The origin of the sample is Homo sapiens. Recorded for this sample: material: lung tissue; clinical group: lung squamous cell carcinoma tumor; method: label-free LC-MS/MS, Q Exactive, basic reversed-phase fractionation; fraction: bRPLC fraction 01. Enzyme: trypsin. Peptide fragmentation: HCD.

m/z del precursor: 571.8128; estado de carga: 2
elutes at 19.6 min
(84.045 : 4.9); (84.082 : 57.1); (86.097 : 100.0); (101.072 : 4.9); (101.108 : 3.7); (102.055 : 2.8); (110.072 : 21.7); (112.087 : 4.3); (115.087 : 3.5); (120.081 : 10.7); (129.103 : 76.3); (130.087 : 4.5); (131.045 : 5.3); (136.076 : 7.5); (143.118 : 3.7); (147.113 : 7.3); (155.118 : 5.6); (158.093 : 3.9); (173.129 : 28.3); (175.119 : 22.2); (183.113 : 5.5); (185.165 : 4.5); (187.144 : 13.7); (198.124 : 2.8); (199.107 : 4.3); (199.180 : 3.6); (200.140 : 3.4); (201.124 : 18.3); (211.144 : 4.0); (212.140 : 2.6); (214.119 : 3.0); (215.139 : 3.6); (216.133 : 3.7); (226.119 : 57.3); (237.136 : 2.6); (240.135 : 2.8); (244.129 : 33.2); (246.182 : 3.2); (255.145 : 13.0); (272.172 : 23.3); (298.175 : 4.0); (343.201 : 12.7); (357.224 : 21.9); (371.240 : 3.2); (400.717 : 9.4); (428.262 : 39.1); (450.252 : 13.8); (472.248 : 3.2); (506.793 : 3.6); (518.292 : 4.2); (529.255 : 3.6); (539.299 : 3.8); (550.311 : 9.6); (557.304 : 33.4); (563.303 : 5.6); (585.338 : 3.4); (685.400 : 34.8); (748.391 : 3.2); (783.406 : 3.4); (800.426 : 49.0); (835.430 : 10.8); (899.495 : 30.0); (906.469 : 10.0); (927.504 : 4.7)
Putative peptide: [Carbamyl]-SIVDKEGVPR
P(correct): 99%
Modifications: carbamylation on the N-terminus
Elemental formula: C48H83N15O17
Intensity explained: 64%
Bond coverage: 9 of 9
Observed mass: 1141.611 Da
Peak assignments:
(84.045 : 4.9) [immonium E-H2O]; (84.082 : 57.1) [immonium K-NH3]; (86.097 : 100.0) [immonium L/I]; (101.072 : 4.9) [unknown]; (101.108 : 3.7) [immonium K]; (102.055 : 2.8) [immonium E]; (110.072 : 21.7) [unknown]; (112.087 : 4.3) [immonium R-NH3]; (115.087 : 3.5) [unknown]; (120.081 : 10.7) [unknown]; (129.103 : 76.3) [unknown]; (130.087 : 4.5) [unknown]; (131.045 : 5.3) [b1]; (136.076 : 7.5) [unknown]; (143.118 : 3.7) [unknown]; (147.113 : 7.3) [unknown]; (155.118 : 5.6) [unknown]; (158.093 : 3.9) [y1-NH3]; (173.129 : 28.3) [unknown]; (175.119 : 22.2) [y1]; (183.113 : 5.5) [unknown]; (185.165 : 4.5) [unknown]; (187.144 : 13.7) [unknown]; (198.124 : 2.8) [unknown]; (199.107 : 4.3) [unknown]; (199.180 : 3.6) [unknown]; (200.140 : 3.4) [unknown]; (201.124 : 18.3) [unknown]; (211.144 : 4.0) [unknown]; (212.140 : 2.6) [unknown]; (214.119 : 3.0) [unknown]; (215.139 : 3.6) [unknown]; (216.133 : 3.7) [a2]; (226.119 : 57.3) [b2-H2O]; (237.136 : 2.6) [unknown]; (240.135 : 2.8) [unknown]; (244.129 : 33.2) [b2]; (246.182 : 3.2) [unknown]; (255.145 : 13.0) [y2-NH3]; (272.172 : 23.3) [y2]; (298.175 : 4.0) [unknown]; (343.201 : 12.7) [b3]; (357.224 : 21.9) [unknown]; (371.240 : 3.2) [y3]; (400.717 : 9.4) [y7^2+]; (428.262 : 39.1) [y4]; (450.252 : 13.8) [y8^2+]; (472.248 : 3.2) [unknown]; (506.793 : 3.6) [y9^2+]; (518.292 : 4.2) [unknown]; (529.255 : 3.6) [unknown]; (539.299 : 3.8) [y5-H2O]; (550.311 : 9.6) [unknown]; (557.304 : 33.4) [y5]; (563.303 : 5.6) [prec-NH3^2+]; (585.338 : 3.4) [unknown]; (685.400 : 34.8) [y6]; (748.391 : 3.2) [unknown]; (783.406 : 3.4) [y7-NH3]; (800.426 : 49.0) [y7]; (835.430 : 10.8) [unknown]; (899.495 : 30.0) [y8]; (906.469 : 10.0) [unknown]; (927.504 : 4.7) [unknown]